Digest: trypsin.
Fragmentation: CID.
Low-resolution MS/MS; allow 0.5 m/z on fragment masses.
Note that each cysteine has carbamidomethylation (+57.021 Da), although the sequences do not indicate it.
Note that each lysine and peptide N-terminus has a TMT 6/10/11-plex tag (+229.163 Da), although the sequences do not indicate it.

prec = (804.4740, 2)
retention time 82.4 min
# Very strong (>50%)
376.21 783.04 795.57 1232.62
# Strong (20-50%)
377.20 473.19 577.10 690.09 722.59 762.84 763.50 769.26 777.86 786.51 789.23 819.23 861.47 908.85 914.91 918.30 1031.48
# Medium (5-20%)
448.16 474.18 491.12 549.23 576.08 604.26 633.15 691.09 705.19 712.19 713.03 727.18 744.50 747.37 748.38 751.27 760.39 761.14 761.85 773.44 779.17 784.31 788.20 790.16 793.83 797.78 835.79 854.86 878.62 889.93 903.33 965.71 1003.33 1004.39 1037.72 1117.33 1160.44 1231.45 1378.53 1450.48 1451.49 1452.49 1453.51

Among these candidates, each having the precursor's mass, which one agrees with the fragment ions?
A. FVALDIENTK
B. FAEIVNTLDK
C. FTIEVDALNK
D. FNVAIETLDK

Answer: B
Matched b and y ions stand at 4 for A, 17 for B, 6 for C and 11 for D.

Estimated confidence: very strong, 99%
Peak annotations:
y1+	376.21
y1+ isotope	377.20
b2+	448.16
y2+	491.12
a3+	549.23
b3+	577.10
y3+	604.26
b4+	690.09
b4+ isotope	691.09
y4+	705.19
b5+	789.23
b5+ isotope	790.16
prec-H2O++	795.57
y5+	819.23
b6+	903.33
y6+	918.30
b7+	1004.39
y7+	1031.48
b8+	1117.33
y8+	1160.44
y9+	1231.45
b9+	1232.62